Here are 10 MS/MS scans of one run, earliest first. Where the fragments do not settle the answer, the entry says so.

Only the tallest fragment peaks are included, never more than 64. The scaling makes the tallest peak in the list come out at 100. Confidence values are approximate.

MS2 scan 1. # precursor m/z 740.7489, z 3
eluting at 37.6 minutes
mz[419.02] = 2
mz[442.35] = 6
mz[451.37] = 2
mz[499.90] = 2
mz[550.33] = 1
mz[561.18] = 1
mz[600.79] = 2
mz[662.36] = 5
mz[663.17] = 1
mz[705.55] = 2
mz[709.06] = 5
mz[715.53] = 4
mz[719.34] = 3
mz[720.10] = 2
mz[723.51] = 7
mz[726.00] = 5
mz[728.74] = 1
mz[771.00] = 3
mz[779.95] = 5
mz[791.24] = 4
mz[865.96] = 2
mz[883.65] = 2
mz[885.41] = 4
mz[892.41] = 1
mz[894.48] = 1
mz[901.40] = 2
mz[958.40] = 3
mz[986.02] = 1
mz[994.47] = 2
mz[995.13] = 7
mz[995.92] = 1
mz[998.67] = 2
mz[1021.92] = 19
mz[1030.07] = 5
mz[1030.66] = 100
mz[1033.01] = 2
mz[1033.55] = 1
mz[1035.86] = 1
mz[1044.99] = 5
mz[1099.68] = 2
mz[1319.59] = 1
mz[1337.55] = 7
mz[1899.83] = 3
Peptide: (tmtpro)-NAGDETQTTDK(tmtpro)K(tmtpro)
Probability correct: 99%
Competing matches: none
Modified residues: a TMTpro tag on the N-terminus, a TMTpro tag on K11 and a TMTpro tag on K12
Elemental formula: C75[13C]21H161N19[15N]6O33
Error: +1.5 ppm
Share of listed intensity explained: 18%
Taxon: Mus musculus
Termini: one end was not made by the enzyme
Ions assigned:
442.35,y2^2
600.79,y5^2
662.36,b4
663.17,b4 isotope
715.53,y7^2
771.00,y8-H2O^2
779.95,y8^2
791.24,b5
885.41,b11^2
892.41,b6
1337.55,b10

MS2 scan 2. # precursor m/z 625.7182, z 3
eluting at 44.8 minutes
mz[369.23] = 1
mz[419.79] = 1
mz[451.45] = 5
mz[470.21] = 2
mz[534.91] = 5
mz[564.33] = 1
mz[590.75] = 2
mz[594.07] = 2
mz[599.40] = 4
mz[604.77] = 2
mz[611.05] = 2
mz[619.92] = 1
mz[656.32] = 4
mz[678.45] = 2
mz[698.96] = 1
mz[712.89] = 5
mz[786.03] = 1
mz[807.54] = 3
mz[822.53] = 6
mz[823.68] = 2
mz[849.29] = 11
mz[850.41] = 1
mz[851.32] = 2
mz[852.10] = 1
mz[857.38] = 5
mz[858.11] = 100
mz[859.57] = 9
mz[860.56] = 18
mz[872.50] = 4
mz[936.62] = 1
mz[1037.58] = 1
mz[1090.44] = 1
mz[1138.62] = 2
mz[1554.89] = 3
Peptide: (tmtpro)-K(tmtpro)TTEENIK(tmtpro)
Probability correct: 90%
Competing matches: none
Modified residues: a TMTpro tag on the N-terminus, a TMTpro tag on K1 and a TMTpro tag on K8
Elemental formula: C64[13C]21H146N14[15N]6O25
Error: +1.8 ppm
Share of listed intensity explained: 16%
Taxon: Mus musculus
Termini: one end was not made by the enzyme
Ions assigned:
451.45,y1
470.21,b3^2
534.91,b4^2
599.40,b5^2
656.32,b6^2
678.45,y3
712.89,b7^2
807.54,y4
936.62,y5
1037.58,y6
1138.62,y7

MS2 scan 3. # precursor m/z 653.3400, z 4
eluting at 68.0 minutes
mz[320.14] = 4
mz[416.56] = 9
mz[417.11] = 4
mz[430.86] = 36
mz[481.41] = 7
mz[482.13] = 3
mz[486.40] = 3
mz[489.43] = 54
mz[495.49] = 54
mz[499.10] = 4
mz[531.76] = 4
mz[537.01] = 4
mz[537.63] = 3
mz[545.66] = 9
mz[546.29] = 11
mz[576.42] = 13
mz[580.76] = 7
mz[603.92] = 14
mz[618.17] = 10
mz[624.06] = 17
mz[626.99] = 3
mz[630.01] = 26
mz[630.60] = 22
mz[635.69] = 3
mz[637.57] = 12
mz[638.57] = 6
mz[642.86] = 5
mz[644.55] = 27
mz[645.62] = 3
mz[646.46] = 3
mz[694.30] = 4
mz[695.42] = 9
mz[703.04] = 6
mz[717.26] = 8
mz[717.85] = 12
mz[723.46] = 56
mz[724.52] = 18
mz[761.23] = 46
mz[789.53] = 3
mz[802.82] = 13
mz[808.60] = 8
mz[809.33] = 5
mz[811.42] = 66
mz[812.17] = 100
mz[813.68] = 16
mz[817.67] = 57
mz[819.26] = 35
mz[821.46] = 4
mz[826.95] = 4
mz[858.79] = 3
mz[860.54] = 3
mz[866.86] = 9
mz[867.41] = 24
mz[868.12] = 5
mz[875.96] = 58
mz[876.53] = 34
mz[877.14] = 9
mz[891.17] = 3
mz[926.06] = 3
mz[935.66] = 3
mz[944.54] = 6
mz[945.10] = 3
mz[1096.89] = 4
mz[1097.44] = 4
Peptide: unidentified

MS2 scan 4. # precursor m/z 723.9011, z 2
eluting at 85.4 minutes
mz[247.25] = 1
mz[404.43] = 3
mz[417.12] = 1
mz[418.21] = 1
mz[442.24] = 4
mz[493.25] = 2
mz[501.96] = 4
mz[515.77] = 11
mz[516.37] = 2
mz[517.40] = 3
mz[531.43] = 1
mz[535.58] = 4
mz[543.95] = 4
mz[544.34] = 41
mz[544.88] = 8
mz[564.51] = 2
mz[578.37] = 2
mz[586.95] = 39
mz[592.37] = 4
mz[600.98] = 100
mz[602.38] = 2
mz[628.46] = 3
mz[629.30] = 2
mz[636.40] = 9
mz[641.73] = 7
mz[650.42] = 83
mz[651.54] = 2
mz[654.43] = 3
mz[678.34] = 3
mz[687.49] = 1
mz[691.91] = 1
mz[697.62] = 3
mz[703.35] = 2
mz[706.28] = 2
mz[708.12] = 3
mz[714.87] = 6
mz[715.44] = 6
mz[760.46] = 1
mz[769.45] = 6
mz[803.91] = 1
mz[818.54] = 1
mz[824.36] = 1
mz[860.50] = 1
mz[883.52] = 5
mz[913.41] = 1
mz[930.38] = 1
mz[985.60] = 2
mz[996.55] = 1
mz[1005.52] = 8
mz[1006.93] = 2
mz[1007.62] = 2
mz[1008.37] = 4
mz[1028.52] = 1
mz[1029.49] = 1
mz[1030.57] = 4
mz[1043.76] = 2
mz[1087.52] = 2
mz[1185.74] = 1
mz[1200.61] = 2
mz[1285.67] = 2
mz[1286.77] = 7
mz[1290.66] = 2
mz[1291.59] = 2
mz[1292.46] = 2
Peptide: (tmtpro)-VIHDNFGIVE
Probability correct: 99%
Competing matches: none
Modified residues: a TMTpro tag on the N-terminus
Elemental formula: C60[13C]7H104N14[15N]2O19
Error: +2.6 ppm
Share of listed intensity explained: 64%
Termini: one end was not made by the enzyme
Ions assigned:
404.43,b1
442.24,b5^2
515.77,b6^2
517.40,b2
544.34,b7^2
600.98,b8^2
636.40,b3-H2O
650.42,b9^2
654.43,b3
678.34,y6
714.87,p-H2O^2
769.45,b4
883.52,b5
1030.57,b6

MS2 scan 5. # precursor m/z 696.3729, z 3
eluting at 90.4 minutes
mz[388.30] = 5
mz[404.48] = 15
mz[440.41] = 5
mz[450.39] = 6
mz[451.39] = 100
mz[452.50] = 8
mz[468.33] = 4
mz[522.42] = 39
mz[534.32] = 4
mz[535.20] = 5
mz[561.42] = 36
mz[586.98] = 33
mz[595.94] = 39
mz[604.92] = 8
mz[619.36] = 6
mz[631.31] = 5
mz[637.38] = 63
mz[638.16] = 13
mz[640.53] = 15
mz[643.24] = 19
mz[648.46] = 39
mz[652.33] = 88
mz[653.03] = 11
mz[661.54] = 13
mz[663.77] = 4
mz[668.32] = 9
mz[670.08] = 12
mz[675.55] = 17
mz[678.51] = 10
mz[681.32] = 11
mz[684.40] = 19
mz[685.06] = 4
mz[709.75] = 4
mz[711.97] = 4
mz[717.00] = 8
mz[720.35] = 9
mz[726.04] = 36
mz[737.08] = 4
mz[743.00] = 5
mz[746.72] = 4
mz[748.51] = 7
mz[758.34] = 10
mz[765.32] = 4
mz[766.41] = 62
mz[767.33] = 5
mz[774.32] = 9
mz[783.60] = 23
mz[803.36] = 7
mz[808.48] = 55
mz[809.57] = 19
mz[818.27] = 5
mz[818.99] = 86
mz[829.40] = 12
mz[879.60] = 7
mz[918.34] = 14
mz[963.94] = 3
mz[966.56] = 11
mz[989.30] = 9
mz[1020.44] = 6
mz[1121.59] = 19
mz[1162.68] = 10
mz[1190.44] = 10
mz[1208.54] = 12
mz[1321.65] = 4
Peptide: (tmtpro)-VMIC(cam)PDTSLEDAK(tmtpro)
Probability correct: 99%
Competing matches: none
Modified residues: a TMTpro tag on the N-terminus, carbamidomethylation on C4 and a TMTpro tag on K13
Elemental formula: C77[13C]14H153N17[15N]4O29S2
Error: +1.6 ppm
Share of listed intensity explained: 73%
Taxon: Mus musculus
Termini: one end was not made by the enzyme
Ions assigned:
440.41,y5^2
451.39,y1
452.50,y1 isotope
522.42,y2
534.32,y7^2
561.42,b7^2
595.94,b8-H2O^2
604.92,b8^2
619.36,y3-H2O
637.38,y3
640.53,y9^2
648.46,b3
652.33,b9-H2O^2
661.54,b9^2
717.00,b10-H2O^2
720.35,y10^2
726.04,b10^2
748.51,y4-H2O
766.41,y4
767.33,y4 isotope
774.32,b11-H2O^2
783.60,b11^2
808.48,b4
809.57,b4 isotope
818.99,b12^2
879.60,y5
966.56,y6
1020.44,b6
1121.59,b7
1208.54,b8
1321.65,b9

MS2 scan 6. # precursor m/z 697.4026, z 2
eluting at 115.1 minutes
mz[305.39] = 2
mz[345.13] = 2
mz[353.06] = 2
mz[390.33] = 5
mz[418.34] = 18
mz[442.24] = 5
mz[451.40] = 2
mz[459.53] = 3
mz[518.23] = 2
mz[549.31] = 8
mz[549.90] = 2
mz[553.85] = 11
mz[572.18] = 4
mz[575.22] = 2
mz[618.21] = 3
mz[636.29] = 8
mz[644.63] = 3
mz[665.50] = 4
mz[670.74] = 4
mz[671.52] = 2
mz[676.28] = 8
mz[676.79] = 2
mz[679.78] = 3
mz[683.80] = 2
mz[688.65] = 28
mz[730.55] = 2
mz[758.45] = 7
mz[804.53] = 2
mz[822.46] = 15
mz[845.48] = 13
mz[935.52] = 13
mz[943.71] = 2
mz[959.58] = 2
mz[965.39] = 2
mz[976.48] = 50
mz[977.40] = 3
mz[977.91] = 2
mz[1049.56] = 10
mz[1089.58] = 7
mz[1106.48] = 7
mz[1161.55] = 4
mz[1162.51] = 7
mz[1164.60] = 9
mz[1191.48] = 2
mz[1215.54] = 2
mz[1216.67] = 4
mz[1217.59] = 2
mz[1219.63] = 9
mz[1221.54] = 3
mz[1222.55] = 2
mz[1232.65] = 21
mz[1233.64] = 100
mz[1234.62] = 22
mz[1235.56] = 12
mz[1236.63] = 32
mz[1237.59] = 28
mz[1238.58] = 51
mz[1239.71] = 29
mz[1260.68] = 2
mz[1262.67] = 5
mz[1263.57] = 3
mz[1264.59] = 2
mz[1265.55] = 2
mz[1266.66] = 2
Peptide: (tmtpro)-LMSWINGIR
Probability correct: 99%
Competing matches: none
Modified residues: a TMTpro tag on the N-terminus
Elemental formula: C57[13C]7H105N15[15N]2O15S
Error: +2.4 ppm
Share of listed intensity explained: 34%
Taxon: Mus musculus
Termini: one end was not made by the enzyme
Ions assigned:
345.13,y3
390.33,a1
418.34,b1
442.24,y4-NH3
549.31,b2
618.21,b3-H2O
636.29,b3
688.65,p-H2O^2
758.45,y6
804.53,b4-H2O
822.46,b4
845.48,y7
935.52,b5
976.48,y8
977.40,y8 isotope
1049.56,b6
1089.58,b7-NH3
1106.48,b7
1219.63,b8

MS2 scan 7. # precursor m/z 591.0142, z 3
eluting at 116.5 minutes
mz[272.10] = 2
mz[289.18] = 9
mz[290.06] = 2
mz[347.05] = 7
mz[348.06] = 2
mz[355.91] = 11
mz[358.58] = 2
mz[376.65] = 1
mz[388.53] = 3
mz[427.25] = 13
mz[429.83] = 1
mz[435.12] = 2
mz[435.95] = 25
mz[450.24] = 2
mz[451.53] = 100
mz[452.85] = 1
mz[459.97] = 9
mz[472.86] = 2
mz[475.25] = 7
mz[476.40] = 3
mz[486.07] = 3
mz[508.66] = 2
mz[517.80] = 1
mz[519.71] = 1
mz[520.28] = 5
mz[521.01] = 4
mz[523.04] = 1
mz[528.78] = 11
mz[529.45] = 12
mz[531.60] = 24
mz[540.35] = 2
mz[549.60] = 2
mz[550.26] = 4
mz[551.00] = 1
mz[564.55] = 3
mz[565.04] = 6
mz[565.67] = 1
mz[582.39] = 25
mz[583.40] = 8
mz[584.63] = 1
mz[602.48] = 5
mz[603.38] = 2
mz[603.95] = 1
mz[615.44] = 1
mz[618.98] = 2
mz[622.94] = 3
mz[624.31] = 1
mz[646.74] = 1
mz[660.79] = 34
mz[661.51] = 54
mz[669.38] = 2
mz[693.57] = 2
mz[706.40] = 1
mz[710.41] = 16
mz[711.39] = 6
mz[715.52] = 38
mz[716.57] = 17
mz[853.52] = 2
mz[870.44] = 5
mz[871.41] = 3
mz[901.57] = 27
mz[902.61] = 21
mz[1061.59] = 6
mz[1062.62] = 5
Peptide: (tmtpro)-ALLLWC(cam)QMK(tmtpro)
Probability correct: 99%
Competing matches: none
Modified residues: a TMTpro tag on the N-terminus, carbamidomethylation on C6 and a TMTpro tag on K9
Elemental formula: C69[13C]14H137N15[15N]4O18S2
Error: +1.5 ppm
Share of listed intensity explained: 64%
Termini: one end was not made by the enzyme
Ions assigned:
355.91,y3^2
435.95,y4^2
451.53,b5^2
528.78,y5^2
531.60,b6^2
582.39,y2
583.40,y2 isotope
602.48,b3
603.38,b3 isotope
660.79,b8^2
710.41,y3
711.39,y3 isotope
715.52,b4
716.57,b4 isotope
853.52,y4-NH3
870.44,y4
871.41,y4 isotope
901.57,b5
1061.59,b6
1062.62,b6 isotope

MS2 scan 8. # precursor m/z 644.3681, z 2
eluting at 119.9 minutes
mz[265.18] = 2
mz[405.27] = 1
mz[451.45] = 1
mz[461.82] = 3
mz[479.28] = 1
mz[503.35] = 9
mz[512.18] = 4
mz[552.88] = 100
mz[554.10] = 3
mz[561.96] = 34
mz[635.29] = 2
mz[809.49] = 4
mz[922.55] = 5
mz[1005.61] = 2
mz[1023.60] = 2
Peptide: (tmtpro)-GYGAGVITVF
Probability correct: 90%
Competing matches: none
Modified residues: a TMTpro tag on the N-terminus
Elemental formula: C55[13C]7H95N11[15N]2O16
Error: +1.6 ppm
Share of listed intensity explained: 9%
Taxon: Mus musculus
Termini: one end was not made by the enzyme
Ions assigned:
265.18,y2
479.28,y4
809.49,b6
922.55,b7
1005.61,b8-H2O
1023.60,b8

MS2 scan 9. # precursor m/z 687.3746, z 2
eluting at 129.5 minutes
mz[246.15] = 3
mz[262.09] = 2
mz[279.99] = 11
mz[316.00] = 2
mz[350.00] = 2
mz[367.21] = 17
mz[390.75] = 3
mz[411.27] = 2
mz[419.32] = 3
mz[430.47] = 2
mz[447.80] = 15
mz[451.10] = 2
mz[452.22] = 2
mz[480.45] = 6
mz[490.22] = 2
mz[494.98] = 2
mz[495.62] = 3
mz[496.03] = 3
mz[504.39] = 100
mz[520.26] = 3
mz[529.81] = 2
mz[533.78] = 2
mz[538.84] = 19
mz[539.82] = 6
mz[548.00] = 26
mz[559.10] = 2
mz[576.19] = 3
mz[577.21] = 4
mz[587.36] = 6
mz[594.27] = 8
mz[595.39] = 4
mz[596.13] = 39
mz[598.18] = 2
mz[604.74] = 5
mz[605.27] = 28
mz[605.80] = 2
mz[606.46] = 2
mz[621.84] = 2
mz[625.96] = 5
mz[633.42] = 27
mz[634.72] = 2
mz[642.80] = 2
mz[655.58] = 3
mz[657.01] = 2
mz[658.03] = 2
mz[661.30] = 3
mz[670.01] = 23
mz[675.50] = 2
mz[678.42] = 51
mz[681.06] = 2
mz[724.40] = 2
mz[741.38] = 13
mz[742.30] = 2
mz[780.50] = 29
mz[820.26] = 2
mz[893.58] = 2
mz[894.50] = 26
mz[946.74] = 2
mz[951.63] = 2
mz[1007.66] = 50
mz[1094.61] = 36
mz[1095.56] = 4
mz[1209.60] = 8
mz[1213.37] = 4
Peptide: (tmtpro)-NTLFNLSNF
Probability correct: 99%
Competing matches: none
Modified residues: a TMTpro tag on the N-terminus
Elemental formula: C57[13C]7H97N13[15N]2O18
Error: +2.5 ppm
Share of listed intensity explained: 49%
Termini: one end was not made by the enzyme
Ions assigned:
262.09,y2-H2O
279.99,y2
367.21,y3
419.32,b1
520.26,b2
577.21,y5-NH3
594.27,y5
595.39,y5 isotope
605.27,a3
633.42,b3
678.42,p-H2O^2
724.40,y6-NH3
741.38,y6
742.30,y6 isotope
780.50,b4
894.50,b5
1007.66,b6
1094.61,b7
1095.56,b7 isotope

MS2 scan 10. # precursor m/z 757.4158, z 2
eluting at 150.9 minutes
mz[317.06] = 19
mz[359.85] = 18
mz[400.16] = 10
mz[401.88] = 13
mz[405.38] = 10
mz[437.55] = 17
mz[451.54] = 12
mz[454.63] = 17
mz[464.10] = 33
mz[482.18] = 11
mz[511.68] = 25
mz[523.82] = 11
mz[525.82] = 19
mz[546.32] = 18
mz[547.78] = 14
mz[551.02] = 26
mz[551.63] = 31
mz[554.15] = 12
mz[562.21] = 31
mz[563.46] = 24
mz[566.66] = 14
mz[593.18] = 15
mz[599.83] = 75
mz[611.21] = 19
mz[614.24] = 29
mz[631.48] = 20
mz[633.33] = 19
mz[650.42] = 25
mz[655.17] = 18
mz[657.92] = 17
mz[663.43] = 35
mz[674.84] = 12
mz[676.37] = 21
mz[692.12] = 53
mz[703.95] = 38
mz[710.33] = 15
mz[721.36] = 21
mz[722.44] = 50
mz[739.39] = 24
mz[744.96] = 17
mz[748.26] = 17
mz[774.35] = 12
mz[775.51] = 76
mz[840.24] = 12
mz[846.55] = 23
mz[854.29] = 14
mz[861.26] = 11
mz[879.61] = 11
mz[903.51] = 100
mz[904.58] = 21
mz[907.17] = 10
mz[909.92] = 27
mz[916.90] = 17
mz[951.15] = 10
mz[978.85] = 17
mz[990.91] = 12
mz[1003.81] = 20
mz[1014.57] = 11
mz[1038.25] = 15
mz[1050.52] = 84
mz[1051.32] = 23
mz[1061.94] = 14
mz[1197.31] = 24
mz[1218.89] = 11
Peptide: (tmtpro)-EEIVQFFQGL
Probability correct: 85%
Competing matches: (tmtpro)-EEIVQFFQGI, probability 15%
The sequence fits with Ile and with Leu.
Modified residues: a TMTpro tag on the N-terminus
Elemental formula: C65[13C]7H109N13[15N]2O20
Error: +1.4 ppm
Share of listed intensity explained: 29%
Taxon: Mus musculus
Termini: one end was not made by the enzyme
Ions assigned for the leading candidate:
317.06,y3
464.10,y4
563.46,b2
611.21,y5
676.37,b3
739.39,y6
748.26,p-H2O^2
775.51,b4
903.51,b5
904.58,b5 isotope
1050.52,b6

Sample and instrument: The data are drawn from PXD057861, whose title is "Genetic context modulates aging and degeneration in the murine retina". This one is from Mus musculus. Proteomics part of a multi-omics study of retinal aging across nine genetically diverse mouse strains (C57BL/6J, 129S1/SvImJ, NZO/HlLtJ, WSB/EiJ, CAST/EiJ, PWK/PhJ, NOD/ShiLtJ, A/J, BALB/cJ) at 4, 12 and 18+ months in both sexes. Retinal samples were randomized into TMTpro 16-plex multiplexes with a pooled carrier channel, so each run mixes strains and ages. Sample details: material: retina; mixed conditions: nine mouse strains at 4, 12 and 18 months, both sexes, plus pooled carrier channel. Digestion: trypsin. Spectra were acquired by CID fragmentation; the instrument was Orbitrap Eclipse. Fragment m/z values are accurate only to about 0.5.